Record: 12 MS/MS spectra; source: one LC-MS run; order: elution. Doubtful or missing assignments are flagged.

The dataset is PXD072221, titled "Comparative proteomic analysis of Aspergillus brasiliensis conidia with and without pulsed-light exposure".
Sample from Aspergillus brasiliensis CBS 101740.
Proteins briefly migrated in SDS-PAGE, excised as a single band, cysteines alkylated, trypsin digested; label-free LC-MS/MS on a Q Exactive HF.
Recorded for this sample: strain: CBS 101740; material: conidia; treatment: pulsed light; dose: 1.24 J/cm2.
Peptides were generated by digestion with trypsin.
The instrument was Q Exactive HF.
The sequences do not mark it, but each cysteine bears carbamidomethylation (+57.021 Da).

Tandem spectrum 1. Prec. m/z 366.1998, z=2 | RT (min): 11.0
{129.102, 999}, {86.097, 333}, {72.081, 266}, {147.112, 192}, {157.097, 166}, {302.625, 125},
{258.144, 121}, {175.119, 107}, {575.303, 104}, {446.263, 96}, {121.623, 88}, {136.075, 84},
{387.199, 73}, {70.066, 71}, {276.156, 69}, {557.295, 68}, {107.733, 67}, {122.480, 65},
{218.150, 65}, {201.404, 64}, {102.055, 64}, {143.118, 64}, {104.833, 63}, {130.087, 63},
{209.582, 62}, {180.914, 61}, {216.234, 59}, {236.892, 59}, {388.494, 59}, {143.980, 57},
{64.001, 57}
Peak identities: 72.081 (immonium V), 86.097 (immonium L/I), 102.055 (immonium E), 129.102 (a2), 130.087 (y1-17), 147.112 (y1), 157.097 (b2), 258.144 (a3), 276.156 (y2), 446.263 (y4), 557.295 (y5-18), 575.303 (y5)
First choice: GVEGIEK
Chance of being right: 80%
Could also be: -
Observed mass: 730.385 Da

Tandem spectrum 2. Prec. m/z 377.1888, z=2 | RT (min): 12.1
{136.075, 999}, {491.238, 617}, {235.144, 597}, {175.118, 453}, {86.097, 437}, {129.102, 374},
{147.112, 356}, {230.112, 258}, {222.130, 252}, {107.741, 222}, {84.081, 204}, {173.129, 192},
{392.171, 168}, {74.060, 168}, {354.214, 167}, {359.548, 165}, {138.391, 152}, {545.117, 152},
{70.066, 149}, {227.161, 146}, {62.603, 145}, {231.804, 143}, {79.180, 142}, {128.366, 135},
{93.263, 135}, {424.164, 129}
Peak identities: no ion series assigned
First choice: no reliable match
Observed mass: 752.363 Da

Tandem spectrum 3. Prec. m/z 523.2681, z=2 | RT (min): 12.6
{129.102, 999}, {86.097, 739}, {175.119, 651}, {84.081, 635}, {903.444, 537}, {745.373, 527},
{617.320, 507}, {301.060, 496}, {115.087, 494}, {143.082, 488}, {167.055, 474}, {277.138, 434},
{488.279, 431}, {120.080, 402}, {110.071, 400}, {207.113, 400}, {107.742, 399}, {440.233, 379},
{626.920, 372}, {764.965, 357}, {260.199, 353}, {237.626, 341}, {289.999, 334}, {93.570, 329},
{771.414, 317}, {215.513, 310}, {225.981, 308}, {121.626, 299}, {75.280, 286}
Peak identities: 86.097 (immonium L/I), 115.087 (a2), 143.082 (b2), 175.119 (y1), 488.279 (y4), 617.320 (y5), 745.373 (y6), 903.444 (y8)
First choice: AASAQEAIER
Chance of being right: 90%
Could also be: -
Elemental formula: C42H72N14O17
Error: +1.6 ppm
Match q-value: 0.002
Protein's organism: Aspergillus brasiliensis
Observed mass: 1044.522 Da
Order taken from the database: S3-A4, A7-E9

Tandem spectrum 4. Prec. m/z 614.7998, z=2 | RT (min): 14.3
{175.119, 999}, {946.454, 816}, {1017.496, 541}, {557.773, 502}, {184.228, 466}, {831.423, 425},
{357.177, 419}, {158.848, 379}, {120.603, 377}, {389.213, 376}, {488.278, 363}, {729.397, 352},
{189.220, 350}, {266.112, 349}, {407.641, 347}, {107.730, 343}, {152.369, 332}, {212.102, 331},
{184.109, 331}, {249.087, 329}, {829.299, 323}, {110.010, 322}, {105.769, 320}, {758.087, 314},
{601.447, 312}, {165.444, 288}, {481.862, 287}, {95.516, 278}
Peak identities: no ion series assigned
First choice: no reliable match
Observed mass: 1227.585 Da

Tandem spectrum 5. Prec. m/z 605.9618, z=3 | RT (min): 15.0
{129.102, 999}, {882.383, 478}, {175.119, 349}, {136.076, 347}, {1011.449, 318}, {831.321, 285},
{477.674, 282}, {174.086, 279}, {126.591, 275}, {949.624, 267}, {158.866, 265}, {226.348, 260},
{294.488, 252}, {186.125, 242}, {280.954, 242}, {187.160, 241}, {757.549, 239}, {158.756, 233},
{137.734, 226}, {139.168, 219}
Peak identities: no ion series assigned
First choice: unassigned
Observed mass: 1814.864 Da

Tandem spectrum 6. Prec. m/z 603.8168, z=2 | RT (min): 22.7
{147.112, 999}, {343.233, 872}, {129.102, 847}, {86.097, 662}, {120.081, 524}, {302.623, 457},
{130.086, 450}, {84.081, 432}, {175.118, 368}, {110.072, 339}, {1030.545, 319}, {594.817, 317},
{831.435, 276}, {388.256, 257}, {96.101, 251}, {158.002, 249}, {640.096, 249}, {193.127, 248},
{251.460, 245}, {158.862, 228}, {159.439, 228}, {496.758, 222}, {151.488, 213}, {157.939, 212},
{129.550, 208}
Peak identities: no ion series assigned
First choice: not identified
Observed mass: 1205.619 Da

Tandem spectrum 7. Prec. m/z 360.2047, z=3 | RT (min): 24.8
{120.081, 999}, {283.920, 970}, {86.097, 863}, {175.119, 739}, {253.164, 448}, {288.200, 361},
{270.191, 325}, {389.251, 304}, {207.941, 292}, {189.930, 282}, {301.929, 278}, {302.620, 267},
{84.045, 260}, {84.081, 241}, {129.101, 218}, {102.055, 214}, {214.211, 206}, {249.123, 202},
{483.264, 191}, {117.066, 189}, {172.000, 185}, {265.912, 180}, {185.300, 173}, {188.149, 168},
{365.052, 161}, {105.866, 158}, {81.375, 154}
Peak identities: 84.045 (immonium E-18), 86.097 (immonium L/I), 102.055 (immonium E), 120.081 (immonium F), 175.119 (y1), 253.164 (b2-17), 270.191 (b2), 288.200 (y2), 389.251 (y3), 483.264 (y8(2+))
First choice: LRFEGSTLR
Chance of being right: 80%
Could also be: -
Observed mass: 1077.592 Da

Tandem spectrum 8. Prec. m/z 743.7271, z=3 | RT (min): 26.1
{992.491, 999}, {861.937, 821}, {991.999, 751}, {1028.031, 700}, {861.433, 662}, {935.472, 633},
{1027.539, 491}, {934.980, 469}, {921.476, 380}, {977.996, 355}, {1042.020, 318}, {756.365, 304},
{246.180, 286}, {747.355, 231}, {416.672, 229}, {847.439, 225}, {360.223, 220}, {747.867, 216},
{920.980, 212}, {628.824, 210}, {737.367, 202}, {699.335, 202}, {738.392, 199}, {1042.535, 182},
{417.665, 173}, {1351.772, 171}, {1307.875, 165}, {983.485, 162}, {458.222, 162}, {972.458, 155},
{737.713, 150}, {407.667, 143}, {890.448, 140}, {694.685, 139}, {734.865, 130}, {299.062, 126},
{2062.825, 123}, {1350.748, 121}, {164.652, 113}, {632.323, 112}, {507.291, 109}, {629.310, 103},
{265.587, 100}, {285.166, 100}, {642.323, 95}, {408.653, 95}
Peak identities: no ion series assigned
First choice: not identified
Observed mass: 2228.159 Da

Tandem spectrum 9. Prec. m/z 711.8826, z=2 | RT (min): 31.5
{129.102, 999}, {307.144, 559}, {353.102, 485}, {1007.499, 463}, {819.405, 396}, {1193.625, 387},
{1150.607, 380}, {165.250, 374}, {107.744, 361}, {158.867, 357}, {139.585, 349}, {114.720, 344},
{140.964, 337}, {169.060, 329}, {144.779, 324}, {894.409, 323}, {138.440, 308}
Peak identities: 1007.499 (y9), 1193.625 (y11)
First choice: KTSVLIDAGAEYR
Chance of being right: 60%
Could also be: -
Observed mass: 1421.751 Da

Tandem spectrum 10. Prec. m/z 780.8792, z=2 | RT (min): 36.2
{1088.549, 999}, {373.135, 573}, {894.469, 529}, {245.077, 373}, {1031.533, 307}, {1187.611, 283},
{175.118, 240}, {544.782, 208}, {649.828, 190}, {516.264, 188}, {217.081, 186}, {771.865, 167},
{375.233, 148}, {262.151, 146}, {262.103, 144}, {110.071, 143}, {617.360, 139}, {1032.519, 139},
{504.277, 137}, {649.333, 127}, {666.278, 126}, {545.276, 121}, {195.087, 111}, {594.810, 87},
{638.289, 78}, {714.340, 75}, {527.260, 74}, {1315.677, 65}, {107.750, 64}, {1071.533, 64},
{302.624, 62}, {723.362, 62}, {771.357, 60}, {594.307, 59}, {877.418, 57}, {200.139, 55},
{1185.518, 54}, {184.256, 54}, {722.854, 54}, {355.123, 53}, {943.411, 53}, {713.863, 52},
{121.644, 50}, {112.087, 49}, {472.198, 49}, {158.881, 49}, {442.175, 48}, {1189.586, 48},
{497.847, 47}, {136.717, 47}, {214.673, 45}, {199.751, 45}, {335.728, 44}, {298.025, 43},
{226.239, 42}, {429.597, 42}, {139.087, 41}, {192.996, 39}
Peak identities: no ion series assigned
First choice: unknown
Observed mass: 1559.744 Da

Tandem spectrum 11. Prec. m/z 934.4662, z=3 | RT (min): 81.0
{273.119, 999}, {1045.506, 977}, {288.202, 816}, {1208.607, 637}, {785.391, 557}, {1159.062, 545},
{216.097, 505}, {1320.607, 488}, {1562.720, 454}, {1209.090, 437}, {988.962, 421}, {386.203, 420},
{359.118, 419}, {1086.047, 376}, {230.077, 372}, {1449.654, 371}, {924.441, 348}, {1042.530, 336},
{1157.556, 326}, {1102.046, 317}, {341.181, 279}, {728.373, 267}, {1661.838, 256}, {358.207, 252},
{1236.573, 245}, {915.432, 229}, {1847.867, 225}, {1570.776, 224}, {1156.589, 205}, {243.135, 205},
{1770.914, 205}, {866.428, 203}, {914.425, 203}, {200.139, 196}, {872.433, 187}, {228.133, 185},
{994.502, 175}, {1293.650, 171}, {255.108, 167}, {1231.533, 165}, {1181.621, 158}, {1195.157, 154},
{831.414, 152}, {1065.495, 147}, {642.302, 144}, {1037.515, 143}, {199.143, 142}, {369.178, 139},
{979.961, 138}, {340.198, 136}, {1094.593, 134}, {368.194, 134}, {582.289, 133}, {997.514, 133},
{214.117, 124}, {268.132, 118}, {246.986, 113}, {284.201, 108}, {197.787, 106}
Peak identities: no ion series assigned
First choice: no reliable match
Observed mass: 2800.377 Da

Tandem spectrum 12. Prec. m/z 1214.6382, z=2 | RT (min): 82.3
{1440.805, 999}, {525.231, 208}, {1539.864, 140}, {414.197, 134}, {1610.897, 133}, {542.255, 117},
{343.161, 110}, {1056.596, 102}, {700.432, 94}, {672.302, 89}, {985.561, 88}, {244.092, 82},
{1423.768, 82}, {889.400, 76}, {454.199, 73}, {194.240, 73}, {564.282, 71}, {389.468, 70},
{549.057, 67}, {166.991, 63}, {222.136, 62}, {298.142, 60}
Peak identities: no ion series assigned
First choice: unassigned
Observed mass: 2427.262 Da